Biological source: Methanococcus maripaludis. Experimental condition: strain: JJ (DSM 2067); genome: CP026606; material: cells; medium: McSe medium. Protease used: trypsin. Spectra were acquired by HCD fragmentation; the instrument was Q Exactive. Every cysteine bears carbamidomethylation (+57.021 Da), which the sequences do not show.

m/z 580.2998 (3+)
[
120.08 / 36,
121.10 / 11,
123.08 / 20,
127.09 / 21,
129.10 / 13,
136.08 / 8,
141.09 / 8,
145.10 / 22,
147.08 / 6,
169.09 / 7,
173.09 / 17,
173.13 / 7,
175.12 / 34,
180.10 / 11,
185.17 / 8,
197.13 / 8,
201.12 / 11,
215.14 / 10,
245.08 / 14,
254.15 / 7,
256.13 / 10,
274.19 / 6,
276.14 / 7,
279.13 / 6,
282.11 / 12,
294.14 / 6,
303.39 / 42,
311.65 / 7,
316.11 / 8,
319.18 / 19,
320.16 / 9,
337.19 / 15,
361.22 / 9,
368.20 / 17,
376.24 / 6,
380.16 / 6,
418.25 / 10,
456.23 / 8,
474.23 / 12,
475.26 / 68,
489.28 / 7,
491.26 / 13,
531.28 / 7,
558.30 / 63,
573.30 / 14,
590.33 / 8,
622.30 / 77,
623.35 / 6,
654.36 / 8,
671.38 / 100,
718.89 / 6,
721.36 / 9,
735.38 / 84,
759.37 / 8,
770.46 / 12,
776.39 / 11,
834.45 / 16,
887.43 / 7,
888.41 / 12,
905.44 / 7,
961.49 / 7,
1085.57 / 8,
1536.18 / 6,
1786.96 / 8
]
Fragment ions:
- y6-CH4SO, 671.38
- y6, 735.38
- y5, 622.30
- y4, 475.26
- y5-CH4SO, 558.30
- imm F, 120.08
- y1, 175.12
- a2, 145.10
- int. FK(carb), 319.18
- y6^2, 368.20
- b2, 173.09
- y7, 834.45
- b5-NH3, 573.30
- int. DE, 245.08
- b4, 491.26
- b4-NH3, 474.23
- y7-CH4SO, 770.46
- b8-NH3, 888.41
- b7, 776.39
- int. FK(carb)V, 418.25
- b3, 320.16
- y3, 361.22
- int. ADE, 316.11
- b5, 590.33
- b7-NH3, 759.37
- y10-CH4SO, 1085.57
- y5^2, 311.65
- b8, 905.44
- b8-H2O, 887.43
- int. AFK(carb)V, 489.28
- y2, 274.19
Leading candidate: TAFK(carb)VADEVLM(ox)NSVR
Certainty: very likely
Runners-up: nothing close
Formula: C74H123N21O25S; Matched intensity: 69%; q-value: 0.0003; Precursor neutral mass: 1737.878 Da